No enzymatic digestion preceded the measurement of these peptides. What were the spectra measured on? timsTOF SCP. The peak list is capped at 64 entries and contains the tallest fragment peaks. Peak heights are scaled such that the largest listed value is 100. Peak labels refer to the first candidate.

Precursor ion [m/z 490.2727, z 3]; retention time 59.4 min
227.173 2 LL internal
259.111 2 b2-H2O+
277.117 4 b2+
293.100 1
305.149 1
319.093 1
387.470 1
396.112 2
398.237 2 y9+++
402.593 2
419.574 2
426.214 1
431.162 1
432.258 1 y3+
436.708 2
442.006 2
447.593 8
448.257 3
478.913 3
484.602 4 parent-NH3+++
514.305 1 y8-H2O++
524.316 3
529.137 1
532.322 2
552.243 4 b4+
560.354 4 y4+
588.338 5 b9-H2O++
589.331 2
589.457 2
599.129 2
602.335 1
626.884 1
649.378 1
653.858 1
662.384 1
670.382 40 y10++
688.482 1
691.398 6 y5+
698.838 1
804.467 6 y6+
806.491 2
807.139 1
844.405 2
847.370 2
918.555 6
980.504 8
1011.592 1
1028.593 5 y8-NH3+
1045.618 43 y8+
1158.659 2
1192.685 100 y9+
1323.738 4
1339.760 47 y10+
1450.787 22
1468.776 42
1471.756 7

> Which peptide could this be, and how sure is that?
[Acetyl]-SFFQLLMKRKE
Confidence in the match: high, 99%